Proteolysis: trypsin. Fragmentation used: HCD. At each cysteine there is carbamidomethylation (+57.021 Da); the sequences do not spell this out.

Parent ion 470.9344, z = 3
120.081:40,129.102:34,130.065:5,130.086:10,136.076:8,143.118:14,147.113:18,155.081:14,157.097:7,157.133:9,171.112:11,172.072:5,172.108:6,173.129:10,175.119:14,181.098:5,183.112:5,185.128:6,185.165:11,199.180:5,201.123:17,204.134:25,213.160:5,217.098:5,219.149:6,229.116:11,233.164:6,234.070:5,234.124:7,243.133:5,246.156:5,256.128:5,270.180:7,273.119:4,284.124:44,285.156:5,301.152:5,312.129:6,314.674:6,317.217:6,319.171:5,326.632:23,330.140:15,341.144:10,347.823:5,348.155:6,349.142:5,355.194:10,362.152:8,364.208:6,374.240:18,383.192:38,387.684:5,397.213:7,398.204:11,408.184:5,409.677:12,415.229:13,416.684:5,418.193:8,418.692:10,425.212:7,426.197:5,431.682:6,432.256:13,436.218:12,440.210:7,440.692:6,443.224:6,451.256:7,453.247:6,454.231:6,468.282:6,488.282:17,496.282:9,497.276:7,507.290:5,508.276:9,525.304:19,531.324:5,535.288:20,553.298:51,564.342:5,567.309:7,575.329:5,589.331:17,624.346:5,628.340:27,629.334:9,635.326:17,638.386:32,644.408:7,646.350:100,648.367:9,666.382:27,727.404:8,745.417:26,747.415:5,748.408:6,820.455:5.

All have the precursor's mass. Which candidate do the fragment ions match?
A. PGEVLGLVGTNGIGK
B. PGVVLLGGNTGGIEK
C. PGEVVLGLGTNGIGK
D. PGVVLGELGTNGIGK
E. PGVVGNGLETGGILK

Select A (PGEVLGLVGTNGIGK). In terms of matched b and y ions, the counts are 14 for A, 2 for B, 11 for C, 8 for D and 2 for E.

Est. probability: 0.99
Annotated peaks: 147.113: y(1) | 204.134: y(2) | 317.217: y(3) | 374.240: y(4) | 488.282: y(5) | 589.331: y(6) | 646.350: y(7) | 745.417: y(8) | 564.342: y(12)++ | 155.081: b(2) | 284.124: b(3) | 383.192: b(4) | 553.298: b(6) | 666.382: b(7) | 129.102: y(1)-H2O | 130.086: y(1)-NH3 | 628.340: y(7)-H2O | 314.674: y(7)-H2O++ | 727.404: y(8)-H2O | 364.208: y(8)-H2O++ | 535.288: b(6)-H2O | 648.367: b(7)-H2O | 256.128: a(3) | 525.304: a(6) | 638.386: a(7) | 143.118: LG-CO internal | 157.097: VG internal | 171.112: LG internal | 172.072: NG internal | 185.165: VL-CO internal | 213.160: VL internal | 270.180: VLG internal | 273.119: GTN internal | 285.156: NGI internal | 330.140: GTNG internal